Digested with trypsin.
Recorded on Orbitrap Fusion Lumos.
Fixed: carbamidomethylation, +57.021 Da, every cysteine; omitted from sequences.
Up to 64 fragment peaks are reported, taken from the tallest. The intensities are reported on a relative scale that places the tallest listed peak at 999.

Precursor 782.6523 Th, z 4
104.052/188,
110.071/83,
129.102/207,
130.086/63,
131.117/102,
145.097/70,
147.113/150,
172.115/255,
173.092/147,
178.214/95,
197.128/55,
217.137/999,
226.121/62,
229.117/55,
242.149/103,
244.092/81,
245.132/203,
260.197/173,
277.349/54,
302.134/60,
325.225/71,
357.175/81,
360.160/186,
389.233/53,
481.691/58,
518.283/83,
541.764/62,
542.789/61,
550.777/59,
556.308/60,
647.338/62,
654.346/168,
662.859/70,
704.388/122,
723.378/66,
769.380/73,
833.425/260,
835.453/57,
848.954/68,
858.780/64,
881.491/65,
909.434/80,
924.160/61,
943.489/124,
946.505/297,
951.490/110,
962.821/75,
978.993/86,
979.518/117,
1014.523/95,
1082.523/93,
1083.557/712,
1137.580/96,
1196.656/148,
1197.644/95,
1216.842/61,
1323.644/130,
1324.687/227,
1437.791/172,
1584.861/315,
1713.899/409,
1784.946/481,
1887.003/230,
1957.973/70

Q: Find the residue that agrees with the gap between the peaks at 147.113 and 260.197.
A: The peaks are 113.084 apart, matching leucine or isoleucine (L/I) with residue mass 113.084.

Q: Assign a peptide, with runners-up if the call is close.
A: MIDPVKEEASAATAEFLQLHLESVEELK
Confidence in the match: 0.99

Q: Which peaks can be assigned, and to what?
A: 104.052 imm M | 110.071 imm H | 129.102 y1-H2O | 130.086 y1-NH3 | 145.097 int. AT-CO | 147.113 y1 | 173.092 int. AT | 197.128 int. PV | 217.137 a2 | 229.117 int. ID | 242.149 int. LQ | 245.132 b2 | 260.197 y2 | 302.134 int. TAE | 325.225 int. PVK | 360.160 b3 | 389.233 y3 | 518.283 y4 | 541.764 b10-H2O++ | 550.777 b10++ | 654.346 y11-NH3++ | 662.859 y11++ | 704.388 y6 | 833.425 y7 | 848.954 y14-NH3++ | 943.489 y16++ | 946.505 y8 | 1014.523 y18++ | 1082.523 b10-H2O | 1083.557 y9 | 1196.656 y10 | 1324.687 y11 | 1437.791 y12 | 1584.861 y13 | 1713.899 y14 | 1784.946 y15